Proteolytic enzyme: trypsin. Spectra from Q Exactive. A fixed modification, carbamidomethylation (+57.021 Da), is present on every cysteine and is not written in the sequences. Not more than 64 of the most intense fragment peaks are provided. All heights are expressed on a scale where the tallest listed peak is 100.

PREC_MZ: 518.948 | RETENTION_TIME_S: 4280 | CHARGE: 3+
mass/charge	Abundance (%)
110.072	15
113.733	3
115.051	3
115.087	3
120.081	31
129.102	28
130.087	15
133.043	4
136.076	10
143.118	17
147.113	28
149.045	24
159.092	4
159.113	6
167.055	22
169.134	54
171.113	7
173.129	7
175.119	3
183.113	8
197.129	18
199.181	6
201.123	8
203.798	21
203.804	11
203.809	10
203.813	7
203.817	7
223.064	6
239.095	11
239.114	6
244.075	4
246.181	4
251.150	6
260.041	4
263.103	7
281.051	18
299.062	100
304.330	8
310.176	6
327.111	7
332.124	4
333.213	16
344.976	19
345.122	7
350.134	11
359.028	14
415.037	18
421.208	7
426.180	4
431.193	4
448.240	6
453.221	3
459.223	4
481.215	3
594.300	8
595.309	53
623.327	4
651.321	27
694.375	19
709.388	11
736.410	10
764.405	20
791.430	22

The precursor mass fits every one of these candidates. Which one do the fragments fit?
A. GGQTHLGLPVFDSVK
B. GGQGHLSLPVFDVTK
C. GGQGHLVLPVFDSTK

GGQTHLGLPVFDSVK, labeled A. Matched b and y ions by option: 12 for A, 2 for B and 2 for C.

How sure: 99%
Fragment ions: H immonium (110.072); b2 (115.051); F immonium (120.081); y1-H2O (129.102); y1-NH3 (130.087); y1 (147.113); y2 (246.181); int(FDS-H2O) (332.124); y3 (333.213); int(FDS) (350.134); y4 (448.240); a5 (453.221); int(PVFD) (459.223); b5 (481.215); b6 (594.300); y5 (595.309); a7 (623.327); b7 (651.321); y6 (694.375); a8 (736.410); b8 (764.405); y7 (791.430)